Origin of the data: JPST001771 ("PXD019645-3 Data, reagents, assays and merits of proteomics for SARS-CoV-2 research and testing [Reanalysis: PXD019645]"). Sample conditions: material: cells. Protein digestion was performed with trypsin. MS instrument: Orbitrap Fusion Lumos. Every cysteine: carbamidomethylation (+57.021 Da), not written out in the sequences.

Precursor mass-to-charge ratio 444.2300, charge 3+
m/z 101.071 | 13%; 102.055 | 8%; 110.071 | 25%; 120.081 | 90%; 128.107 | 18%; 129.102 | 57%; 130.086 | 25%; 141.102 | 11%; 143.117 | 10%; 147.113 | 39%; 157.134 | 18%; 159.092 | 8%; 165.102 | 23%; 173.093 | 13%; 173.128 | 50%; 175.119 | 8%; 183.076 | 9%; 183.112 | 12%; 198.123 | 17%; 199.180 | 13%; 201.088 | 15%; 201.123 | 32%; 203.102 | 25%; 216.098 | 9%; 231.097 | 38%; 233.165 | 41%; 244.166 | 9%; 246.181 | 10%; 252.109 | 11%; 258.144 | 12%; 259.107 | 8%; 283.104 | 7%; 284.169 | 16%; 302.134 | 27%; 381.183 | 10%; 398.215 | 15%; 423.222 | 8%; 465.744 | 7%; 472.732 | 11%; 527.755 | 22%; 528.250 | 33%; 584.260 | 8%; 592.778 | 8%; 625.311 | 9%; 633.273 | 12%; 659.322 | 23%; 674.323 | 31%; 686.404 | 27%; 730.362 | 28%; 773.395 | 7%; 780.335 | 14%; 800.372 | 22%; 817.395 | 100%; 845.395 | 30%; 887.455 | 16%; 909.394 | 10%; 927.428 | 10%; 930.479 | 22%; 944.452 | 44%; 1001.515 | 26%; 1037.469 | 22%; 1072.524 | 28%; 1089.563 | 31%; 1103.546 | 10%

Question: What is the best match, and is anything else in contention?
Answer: VTEALSANFNHK (very high)

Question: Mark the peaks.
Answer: y7 at 817.395 | immonium F at 120.081 | y1-H2O at 129.102 | a2 at 173.128 | y1 at 147.113 | int. TE at 231.097 | b2 at 201.123 | y6 at 730.362 | int. TEA at 302.134 | y9 at 1001.515 | int. TE-CO at 203.102 | immonium H at 110.071 | y1-NH3 at 130.086 | y5 at 659.322 | y7-NH3 at 800.372 | y8 at 930.479 | y2 at 284.169 | int. EA at 201.088 | y3 at 398.215 | int. EA-CO at 173.093 | b2-H2O at 183.112 | int. NH at 252.109 | y3-NH3 at 381.183 | int. EA-H2O at 183.076 | immonium E at 102.055 | y8^2+ at 465.744

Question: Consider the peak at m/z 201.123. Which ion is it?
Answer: m/z 201.123 is b2: the first 2 residues (VT), charge 1+.